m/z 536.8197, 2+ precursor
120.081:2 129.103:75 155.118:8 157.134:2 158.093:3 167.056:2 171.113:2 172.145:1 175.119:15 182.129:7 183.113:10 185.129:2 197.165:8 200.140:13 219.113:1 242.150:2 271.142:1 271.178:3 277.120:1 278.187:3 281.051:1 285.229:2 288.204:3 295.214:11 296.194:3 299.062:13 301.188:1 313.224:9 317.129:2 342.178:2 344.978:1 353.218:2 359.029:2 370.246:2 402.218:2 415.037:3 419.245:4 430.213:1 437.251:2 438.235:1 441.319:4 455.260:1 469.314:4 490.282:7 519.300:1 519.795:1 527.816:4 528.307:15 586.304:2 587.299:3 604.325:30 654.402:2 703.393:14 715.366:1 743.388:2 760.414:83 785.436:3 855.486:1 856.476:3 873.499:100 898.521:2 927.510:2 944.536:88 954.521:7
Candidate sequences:
1. KALGVNAMLR | 0.99
Mods: none
Calculated monoisotopic mass: 1071.6223 Da
Mass error: +2.4 ppm
Matched intensity: 77%
Protein: Cellular retinoic acid-binding protein 1 (CRABP1, P29762)
Location: 21-30
Protein's organism: Homo sapiens
Measured neutral mass: 1071.625 Da
Order not shown by the fragments: none
Annotated peaks:
- int. AL-28, 157.134
- y1-17, 158.093
- int. LG, 171.113
- a2, 172.145
- y1, 175.119
- b2-18, 182.129
- b2-17, 183.113
- int. AL, 185.129
- b2, 200.140
- int. ALG, 242.150
- int. GVN, 271.142
- y2-17, 271.178
- a3, 285.229
- y2, 288.204
- b3-18, 295.214
- b3-17, 296.194
- b3, 313.224
- int. NAM, 317.129
- int. GVNA, 342.178
- b4-17, 353.218
- b4, 370.246
- y3-17, 402.218
- y3, 419.245
- int. NAML, 430.213
- y8^2, 437.251
- a5, 441.319
- b5, 469.314
- y4, 490.282
- precursor-18^2, 527.816
- precursor-17^2, 528.307
- y5-17, 587.299
- y5, 604.325
- y6, 703.393
- y7-17, 743.388
- y7, 760.414
- b8, 785.436
- y8-17, 856.476
- y8, 873.499
- b9, 898.521
- y9-17, 927.510
- y9, 944.536

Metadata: organism=Homo sapiens. The technique used to fragment the peptides was HCD.